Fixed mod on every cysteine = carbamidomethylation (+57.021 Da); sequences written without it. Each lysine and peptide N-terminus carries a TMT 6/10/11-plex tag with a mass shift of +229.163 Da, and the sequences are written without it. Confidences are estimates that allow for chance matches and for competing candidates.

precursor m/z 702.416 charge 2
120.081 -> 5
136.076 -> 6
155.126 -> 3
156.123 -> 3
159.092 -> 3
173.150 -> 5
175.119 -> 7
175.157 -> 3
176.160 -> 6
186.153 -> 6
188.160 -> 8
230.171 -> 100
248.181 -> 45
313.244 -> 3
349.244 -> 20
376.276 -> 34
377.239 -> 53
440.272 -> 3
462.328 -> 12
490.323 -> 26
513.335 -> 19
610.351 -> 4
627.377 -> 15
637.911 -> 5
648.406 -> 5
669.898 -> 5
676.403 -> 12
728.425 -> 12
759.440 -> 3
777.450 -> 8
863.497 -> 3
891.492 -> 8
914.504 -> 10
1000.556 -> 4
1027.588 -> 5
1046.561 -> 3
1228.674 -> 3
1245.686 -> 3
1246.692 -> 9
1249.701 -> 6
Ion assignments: 376.276 y1; 513.335 y2; 627.377 y3; 728.425 y4; 914.504 y5; 1027.588 y6; 377.239 b1; 490.323 b2; 676.403 b3; 777.450 b4; 891.492 b5; 610.351 y3-NH3; 759.440 b4-H2O; 349.244 a1; 462.328 a2; 648.406 a3; 863.497 a5; 120.081 F immonium; 159.092 W immonium; 230.171 intact tag
Ranked matches: {"FIWTNHK": "99%"}
PTMs: only the fixed ones
Formula: C62[13C]8H104N14[15N]2O14
Calculated mass: 1402.8127 Da
Share of listed intensity explained: 73%
Taxon: Mus musculus

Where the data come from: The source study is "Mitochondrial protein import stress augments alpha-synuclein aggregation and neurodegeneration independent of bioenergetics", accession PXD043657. Sample species: Mus musculus. Conditions of this sample: material: spinal cord, Triton X-100 insoluble fraction; extract: 0.5% Triton X-100 insoluble fraction. Peptides were produced with trypsin as the protease. Instrument: Orbitrap Fusion Lumos.